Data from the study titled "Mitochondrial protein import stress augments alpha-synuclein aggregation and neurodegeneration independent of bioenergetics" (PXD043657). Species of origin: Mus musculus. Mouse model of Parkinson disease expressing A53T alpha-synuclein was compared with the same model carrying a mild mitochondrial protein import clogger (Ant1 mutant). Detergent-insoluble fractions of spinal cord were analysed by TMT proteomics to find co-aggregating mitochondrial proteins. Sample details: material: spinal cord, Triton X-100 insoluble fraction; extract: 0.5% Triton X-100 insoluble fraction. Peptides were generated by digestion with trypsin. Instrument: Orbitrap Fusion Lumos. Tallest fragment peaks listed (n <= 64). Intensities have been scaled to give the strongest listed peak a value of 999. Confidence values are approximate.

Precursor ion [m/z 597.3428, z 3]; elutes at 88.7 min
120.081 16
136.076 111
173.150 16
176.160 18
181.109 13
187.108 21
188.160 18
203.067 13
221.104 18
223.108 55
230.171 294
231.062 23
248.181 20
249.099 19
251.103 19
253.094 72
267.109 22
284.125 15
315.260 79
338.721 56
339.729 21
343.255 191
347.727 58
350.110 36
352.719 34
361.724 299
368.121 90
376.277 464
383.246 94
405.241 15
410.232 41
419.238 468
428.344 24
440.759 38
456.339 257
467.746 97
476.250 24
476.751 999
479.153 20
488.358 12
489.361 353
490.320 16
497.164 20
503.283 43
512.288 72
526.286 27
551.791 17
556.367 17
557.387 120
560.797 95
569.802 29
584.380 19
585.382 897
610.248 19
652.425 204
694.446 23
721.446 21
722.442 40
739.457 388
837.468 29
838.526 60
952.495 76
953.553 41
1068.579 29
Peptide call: [+229.1629]-ILEHDDVSYLK[+229.1629]
Estimated probability: 99%
Close rivals: none in contention
Mods: a TMT 6/10/11-plex tag on the N-terminus and a TMT 6/10/11-plex tag on K11 | Formula: C76[13C]8H134N16[15N]2O24 | Monoisotopic mass: 1789.0027 Da | Precursor mass error: +2.1 ppm | Explained intensity: 90% | Backbone bonds with an ion: 10 of 10 | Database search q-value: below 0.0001 | Protein match: Ganglioside-induced differentiation-associated protein 1-like 1 (Gdap1l1, Q8VE33) | Residues the ladder does not order: none
Explained peaks: 136.08 -> imm Y; 187.11 -> internal VS; 203.07 -> internal DD-CO; 223.11 -> internal SY-CO; 230.17 -> tag ion; 231.06 -> internal DD; 249.10 -> internal EH-H2O; 251.10 -> internal SY; 253.09 -> internal HD; 267.11 -> internal EH; 315.26 -> a1; 343.26 -> b1; 352.72 -> b4-H2O++; 361.72 -> b4++; 368.12 -> internal HDD; 376.28 -> y1; 410.23 -> b5-H2O++; 419.24 -> b5++; 428.34 -> a2; 456.34 -> b2; 467.75 -> b6-H2O++; 476.75 -> b6++; 489.36 -> y2; 497.16 -> internal EHDD; 526.29 -> b7++; 557.39 -> a3; 560.80 -> b8-H2O++; 569.80 -> b8++; 585.38 -> b3; 652.43 -> y3; 694.45 -> a4; 721.45 -> y4-H2O; 722.44 -> b4; 739.46 -> y4; 837.47 -> b5; 838.53 -> y5; 952.50 -> b6; 953.55 -> y6; 1068.58 -> y7